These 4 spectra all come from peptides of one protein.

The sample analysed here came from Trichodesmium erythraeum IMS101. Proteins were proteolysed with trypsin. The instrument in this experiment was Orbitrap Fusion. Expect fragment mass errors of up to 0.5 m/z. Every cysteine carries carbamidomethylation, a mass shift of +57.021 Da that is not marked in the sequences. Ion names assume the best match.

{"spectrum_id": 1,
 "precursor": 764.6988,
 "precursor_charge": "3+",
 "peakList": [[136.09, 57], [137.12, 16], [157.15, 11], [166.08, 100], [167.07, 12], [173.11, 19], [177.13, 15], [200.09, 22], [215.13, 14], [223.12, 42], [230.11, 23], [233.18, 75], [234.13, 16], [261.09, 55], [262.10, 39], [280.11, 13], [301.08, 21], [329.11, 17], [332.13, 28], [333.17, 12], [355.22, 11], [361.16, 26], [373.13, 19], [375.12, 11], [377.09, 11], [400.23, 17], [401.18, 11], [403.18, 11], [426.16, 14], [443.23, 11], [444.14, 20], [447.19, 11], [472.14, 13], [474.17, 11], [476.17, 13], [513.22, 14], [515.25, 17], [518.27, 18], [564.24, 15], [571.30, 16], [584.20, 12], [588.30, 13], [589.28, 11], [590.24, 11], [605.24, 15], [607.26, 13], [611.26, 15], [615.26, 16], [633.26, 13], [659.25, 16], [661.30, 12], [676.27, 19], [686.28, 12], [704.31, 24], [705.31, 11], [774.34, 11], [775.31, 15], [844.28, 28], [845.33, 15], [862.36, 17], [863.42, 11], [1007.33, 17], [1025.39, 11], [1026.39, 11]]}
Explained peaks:
166.08,y1
233.18,a2
136.09,Y immonium
261.09,b2
223.12,y2
332.13,b3
704.31,b7
676.27,a7
518.27,b5
862.36,b9
615.26,b6-H2O
605.24,a6
775.31,b8
633.26,b6
280.11,y3
476.17,y5-H2O
686.28,b7-H2O
403.18,b4
1025.39,b10
705.31,b7 13C
863.42,b9 13C
377.09,y4-H2O
Peptide call: FLAADDAASYITAQVFNVDGGF
Est. probability: 0.99

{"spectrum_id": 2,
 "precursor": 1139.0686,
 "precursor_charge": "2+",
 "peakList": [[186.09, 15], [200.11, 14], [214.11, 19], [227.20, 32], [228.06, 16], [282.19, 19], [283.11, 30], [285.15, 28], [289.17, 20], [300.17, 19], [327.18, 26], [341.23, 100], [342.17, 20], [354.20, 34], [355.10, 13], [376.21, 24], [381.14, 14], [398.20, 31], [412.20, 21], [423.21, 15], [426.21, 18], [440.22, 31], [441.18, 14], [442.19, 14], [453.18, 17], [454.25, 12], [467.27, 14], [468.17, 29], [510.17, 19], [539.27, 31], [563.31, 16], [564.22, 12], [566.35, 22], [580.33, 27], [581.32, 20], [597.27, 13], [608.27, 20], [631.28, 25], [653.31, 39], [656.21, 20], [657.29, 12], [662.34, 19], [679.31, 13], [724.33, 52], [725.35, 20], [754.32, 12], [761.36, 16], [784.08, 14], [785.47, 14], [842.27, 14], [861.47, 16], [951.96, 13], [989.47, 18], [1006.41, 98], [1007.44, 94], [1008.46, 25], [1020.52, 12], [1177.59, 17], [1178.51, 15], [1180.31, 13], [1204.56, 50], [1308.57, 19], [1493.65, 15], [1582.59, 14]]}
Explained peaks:
341.23,b3
1006.41,y10
724.33,y7
653.31,y6
227.20,b2
440.22,b4
539.27,y5
580.33,b6-H2O
376.21,y4
412.20,a4
725.35,y7 13C
289.17,y3
1308.57,y13
989.47,y10-NH3
1177.59,y12
1493.65,y15
1178.51,y12 13C
423.21,b4-NH3
200.11,y2-H2O
679.31,b7-H2O
Peptide call: IINVASVSGQMGNPGQANYSAAK
Est. probability: 0.99

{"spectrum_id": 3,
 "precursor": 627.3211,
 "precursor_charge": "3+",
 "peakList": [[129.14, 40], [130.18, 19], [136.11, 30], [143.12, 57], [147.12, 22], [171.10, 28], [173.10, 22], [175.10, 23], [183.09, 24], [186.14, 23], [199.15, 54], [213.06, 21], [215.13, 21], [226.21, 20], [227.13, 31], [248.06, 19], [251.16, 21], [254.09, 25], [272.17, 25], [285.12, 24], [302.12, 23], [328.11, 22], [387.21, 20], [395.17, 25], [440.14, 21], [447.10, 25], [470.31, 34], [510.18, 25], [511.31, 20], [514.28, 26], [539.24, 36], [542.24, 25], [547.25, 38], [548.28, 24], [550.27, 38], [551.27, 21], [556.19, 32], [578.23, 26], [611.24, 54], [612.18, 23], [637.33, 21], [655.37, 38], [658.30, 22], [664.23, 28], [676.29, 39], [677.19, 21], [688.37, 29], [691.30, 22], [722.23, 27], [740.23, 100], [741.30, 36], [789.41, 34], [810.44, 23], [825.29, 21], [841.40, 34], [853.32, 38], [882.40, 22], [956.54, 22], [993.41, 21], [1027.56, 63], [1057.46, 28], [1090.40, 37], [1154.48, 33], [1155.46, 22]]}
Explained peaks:
740.23,y6
1027.56,b11
143.12,a2
611.24,y5
129.14,y1-H2O
655.37,b7
853.32,y7
539.24,b6-NH3
741.30,y6 13C
1154.48,y10
556.19,b6
1057.46,y9
171.10,b2
722.23,y6-H2O
578.23,y10++
514.28,b11++
510.18,y4
254.09,b3-H2O
272.17,b3
395.17,y3
612.18,y5 13C
147.12,y1
1155.46,y10 13C
440.14,b5-NH3
637.33,b7-H2O
248.06,y2
Peptide call: GITANVVAPGFIETDM[Oxidation]TK
Est. probability: 0.99

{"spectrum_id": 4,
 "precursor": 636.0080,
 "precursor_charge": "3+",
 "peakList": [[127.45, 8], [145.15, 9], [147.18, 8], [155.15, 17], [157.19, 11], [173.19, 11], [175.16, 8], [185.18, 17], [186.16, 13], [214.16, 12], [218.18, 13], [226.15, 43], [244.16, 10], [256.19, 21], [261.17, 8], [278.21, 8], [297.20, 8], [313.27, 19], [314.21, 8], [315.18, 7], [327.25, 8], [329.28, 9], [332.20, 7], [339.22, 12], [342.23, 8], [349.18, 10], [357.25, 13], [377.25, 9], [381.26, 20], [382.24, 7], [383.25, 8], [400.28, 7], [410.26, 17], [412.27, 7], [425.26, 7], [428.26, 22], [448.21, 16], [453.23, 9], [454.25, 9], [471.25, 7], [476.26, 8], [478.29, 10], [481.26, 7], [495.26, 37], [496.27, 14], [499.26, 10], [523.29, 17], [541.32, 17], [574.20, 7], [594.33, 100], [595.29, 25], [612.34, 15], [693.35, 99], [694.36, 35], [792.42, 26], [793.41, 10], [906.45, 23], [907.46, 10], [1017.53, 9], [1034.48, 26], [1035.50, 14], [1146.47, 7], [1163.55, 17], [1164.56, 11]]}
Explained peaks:
594.33,y5
693.35,y6
226.15,b3-H2O
495.26,y4
694.36,y6 13C
1034.48,y10
792.42,y7
595.29,y5 13C
906.45,y8
428.26,b5
381.26,y3
523.29,b6-H2O
410.26,b5-H2O
1163.55,y11
541.32,b6
155.15,b2-H2O
612.34,b7
496.27,y4 13C
1035.50,y10 13C
218.18,y2
357.25,b4
339.22,b4-H2O
173.19,b2
1164.56,y11 13C
478.29,y4-NH3
793.41,y7 13C
244.16,b3
907.46,y8 13C
145.15,a2
1017.53,y10-NH3
147.18,y1
382.24,y3 13C
400.28,a5
1146.47,y11-NH3
Peptide call: ATALALAMEGANVVVNYAK
Est. probability: 0.99

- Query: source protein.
  3-oxoacyl-[acyl-carrier-protein] reductase (Tery_3438, Q10YZ3).

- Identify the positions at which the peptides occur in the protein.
  ATALALAMEGANVVVNYAK (28-46), IINVASVSGQMGNPGQANYSAAK (145-167), GITANVVAPGFIETDMTK (185-202), FLAADDAASYITAQVFNVDGGF (231-252).

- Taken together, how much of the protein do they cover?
  Residues covered: 82; residues in the protein: 252; coverage: 33%.